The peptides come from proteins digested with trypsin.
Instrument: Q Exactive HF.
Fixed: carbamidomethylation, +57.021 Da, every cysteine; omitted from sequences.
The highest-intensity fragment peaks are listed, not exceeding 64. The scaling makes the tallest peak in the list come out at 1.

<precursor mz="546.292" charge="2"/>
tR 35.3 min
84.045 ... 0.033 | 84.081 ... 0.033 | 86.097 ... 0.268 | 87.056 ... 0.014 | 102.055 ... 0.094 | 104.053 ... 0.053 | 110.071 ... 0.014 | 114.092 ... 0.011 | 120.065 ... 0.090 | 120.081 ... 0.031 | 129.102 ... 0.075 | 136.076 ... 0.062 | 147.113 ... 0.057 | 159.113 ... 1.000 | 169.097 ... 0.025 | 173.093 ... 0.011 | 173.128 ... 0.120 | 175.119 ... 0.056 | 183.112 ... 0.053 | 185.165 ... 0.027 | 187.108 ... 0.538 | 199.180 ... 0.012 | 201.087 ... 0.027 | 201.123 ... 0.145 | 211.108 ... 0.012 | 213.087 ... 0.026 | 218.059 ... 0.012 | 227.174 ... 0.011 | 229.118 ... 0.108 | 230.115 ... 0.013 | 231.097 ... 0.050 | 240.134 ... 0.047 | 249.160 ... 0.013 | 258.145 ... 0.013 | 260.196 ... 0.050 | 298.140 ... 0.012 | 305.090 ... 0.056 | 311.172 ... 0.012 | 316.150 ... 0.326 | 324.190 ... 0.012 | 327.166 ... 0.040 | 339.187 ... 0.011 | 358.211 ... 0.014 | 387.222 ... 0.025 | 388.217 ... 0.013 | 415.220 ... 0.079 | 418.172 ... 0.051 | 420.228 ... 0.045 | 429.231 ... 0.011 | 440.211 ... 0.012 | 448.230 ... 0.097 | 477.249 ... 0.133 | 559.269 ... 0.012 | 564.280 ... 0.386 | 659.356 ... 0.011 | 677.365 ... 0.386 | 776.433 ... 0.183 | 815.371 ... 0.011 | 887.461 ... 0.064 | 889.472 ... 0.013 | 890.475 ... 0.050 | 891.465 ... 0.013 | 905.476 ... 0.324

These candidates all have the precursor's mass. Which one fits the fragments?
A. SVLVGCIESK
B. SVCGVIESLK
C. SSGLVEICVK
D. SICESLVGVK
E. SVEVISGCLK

E, that is, SVEVISGCLK.

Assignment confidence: 99%
Assignments:
immonium E-H2O 84.045
immonium K-NH3 84.081
immonium L/I 86.097
immonium E 102.055
y(1)-H2O 129.102
y(1) 147.113
a(2) 159.113
b(2)-H2O 169.097
internal IS-CO 173.128
internal IS-H2O 183.112
b(2) 187.108
internal IS 201.123
internal VE-H2O 211.108
internal GC 218.059
internal VE 229.118
internal ISG-H2O 240.134
internal ISG 258.145
y(2) 260.196
b(3)-H2O 298.140
internal SGC 305.090
b(3) 316.150
y(6)(2+) 339.187
a(4) 387.222
b(4) 415.220
internal ISGC 418.172
y(3) 420.228
internal EVIS 429.231
y(4) 477.249
y(5) 564.280
y(6)-H2O 659.356
y(6) 677.365
y(7) 776.433
y(8)-H2O 887.461
y(8) 905.476